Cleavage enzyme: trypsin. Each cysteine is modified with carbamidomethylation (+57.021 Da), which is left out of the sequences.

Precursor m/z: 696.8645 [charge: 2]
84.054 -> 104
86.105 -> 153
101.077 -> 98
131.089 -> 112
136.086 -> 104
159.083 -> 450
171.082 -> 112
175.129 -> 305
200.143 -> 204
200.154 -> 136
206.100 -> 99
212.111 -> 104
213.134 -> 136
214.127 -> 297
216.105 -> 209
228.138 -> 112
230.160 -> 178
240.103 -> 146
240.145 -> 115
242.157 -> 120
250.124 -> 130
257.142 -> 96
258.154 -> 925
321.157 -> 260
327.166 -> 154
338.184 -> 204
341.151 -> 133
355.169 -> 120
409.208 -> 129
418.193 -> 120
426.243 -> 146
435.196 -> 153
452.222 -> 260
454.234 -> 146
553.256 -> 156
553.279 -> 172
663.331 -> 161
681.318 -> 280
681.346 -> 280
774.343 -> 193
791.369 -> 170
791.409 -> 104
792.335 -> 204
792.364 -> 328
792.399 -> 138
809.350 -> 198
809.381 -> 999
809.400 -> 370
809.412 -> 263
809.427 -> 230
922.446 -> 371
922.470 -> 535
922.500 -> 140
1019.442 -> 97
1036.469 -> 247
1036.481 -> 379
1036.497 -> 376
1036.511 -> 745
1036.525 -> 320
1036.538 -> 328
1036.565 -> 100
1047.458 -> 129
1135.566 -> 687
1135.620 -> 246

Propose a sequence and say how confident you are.
  TGVVNIQQTNYR (99%)

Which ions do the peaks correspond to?
321.157 y2-NH3; 338.184 y2; 435.196 y3-NH3; 452.222 y3; 454.234 b5-NH3; 553.279 y4; 663.331 y5-H2O; 681.318 y5; 791.369 y6-H2O; 792.364 y6-NH3; 809.381 y6; 922.470 y7; 1036.511 y8; 1135.566 y9

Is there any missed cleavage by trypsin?
Missed cleavages: none.

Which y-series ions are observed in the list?
y2, y3, y4, y5, y6, y7, y8 and y9.